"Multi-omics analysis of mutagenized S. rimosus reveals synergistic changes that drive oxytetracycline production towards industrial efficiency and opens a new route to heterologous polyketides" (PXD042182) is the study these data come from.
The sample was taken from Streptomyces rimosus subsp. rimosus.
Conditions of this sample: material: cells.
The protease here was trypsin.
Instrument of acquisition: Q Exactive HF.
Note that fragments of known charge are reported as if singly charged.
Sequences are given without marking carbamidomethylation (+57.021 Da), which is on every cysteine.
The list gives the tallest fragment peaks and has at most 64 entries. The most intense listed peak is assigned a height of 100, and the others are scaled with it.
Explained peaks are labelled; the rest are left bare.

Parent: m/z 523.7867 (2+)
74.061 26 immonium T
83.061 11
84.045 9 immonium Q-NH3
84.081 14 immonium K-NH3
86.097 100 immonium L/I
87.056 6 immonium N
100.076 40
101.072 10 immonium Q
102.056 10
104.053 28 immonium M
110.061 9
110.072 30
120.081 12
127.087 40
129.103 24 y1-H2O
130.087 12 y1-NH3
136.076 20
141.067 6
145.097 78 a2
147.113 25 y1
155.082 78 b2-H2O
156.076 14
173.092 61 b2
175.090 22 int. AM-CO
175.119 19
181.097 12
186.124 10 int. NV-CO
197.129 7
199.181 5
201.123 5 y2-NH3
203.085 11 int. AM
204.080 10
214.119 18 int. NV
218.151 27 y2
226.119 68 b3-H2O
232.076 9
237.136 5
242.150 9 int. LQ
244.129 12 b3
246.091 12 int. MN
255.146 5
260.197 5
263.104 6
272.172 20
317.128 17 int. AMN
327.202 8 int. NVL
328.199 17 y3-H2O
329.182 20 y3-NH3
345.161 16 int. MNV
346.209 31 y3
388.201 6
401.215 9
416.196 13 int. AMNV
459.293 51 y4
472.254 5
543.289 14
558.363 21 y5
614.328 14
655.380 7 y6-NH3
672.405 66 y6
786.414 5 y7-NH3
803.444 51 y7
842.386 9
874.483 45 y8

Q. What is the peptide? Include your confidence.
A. ATAMNVLQAK
Reliability: 99%
Not ruled out: -

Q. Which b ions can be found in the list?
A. b2 and b3.

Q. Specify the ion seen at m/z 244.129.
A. m/z 244.129 is assigned as b3, that is, the first 3 residues (ATA), charge 1+.

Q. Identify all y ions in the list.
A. y1, y2, y3, y4, y5, y6, y7 and y8.

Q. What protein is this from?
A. Peptide chain release factor 2 (prfB, A0ABY3Z5C9), residues 295 to 304.